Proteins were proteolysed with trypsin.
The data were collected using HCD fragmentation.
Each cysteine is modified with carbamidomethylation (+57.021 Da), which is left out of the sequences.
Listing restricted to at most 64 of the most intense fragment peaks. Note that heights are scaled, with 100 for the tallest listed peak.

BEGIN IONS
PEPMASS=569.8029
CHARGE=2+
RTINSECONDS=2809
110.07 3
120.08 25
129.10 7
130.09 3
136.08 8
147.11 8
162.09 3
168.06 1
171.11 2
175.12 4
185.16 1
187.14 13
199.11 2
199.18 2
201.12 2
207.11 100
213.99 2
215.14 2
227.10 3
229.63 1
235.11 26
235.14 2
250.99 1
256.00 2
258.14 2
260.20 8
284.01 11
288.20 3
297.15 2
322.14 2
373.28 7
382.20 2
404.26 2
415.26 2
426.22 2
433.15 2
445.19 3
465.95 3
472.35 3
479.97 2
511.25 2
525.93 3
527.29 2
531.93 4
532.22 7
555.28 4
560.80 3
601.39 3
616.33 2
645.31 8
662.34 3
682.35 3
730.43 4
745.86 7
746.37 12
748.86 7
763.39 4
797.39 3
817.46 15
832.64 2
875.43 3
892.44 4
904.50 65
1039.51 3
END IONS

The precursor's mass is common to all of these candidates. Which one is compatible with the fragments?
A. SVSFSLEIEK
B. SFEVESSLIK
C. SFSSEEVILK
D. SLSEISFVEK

C, i.e. SFSSEEVILK. Match counts for b and y ions: 1 for A, 5 for B, 10 for C and 3 for D.

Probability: 0.99
Identified fragments: {"y1+ +K": 147.11, "y2+ +L": 260.20, "y3+ +I": 373.28, "y4+ +V": 472.35, "y5+ +E": 601.39, "y6+ +E": 730.43, "y7+ +S": 817.46, "y8+ +S": 904.50, "b2+ +SF": 235.11, "b3+ +S": 322.14, "y1-H2O+": 129.10, "y1-NH3+": 130.09, "a2+": 207.11, "precursor-H2O++": 560.80, "int SSEE": 433.15, "Imm-F": 120.08}